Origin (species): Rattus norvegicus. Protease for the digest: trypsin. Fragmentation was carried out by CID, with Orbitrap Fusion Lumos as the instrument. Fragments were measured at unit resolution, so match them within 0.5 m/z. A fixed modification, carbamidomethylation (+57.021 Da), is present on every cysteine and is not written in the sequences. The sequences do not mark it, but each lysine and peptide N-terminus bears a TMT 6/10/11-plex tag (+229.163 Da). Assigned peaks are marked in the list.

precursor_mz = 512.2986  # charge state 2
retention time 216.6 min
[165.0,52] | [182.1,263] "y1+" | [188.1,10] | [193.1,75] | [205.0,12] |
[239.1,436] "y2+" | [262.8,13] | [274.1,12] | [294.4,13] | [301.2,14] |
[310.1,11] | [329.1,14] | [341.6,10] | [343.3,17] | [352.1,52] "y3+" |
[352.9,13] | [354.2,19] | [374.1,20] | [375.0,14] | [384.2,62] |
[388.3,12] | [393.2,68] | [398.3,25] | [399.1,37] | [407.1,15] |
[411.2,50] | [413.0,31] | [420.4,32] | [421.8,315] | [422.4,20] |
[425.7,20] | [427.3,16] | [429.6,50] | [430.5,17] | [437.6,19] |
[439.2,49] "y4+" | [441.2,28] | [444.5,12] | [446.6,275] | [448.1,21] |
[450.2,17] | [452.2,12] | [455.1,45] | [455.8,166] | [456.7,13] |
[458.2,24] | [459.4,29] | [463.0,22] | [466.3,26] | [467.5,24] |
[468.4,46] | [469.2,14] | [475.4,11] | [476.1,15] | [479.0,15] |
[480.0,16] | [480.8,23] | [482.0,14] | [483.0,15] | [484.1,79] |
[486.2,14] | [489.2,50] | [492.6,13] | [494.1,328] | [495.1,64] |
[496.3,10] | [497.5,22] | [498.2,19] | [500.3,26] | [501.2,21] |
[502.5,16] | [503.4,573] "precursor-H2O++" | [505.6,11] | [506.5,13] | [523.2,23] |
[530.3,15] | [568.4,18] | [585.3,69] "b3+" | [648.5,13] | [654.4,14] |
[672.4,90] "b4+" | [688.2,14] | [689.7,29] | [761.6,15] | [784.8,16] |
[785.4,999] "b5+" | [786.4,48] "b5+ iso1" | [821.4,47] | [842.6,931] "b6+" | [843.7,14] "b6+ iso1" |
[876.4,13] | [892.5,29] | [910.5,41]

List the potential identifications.
LLESLGY
P(correct): 99%
Other possibilities: none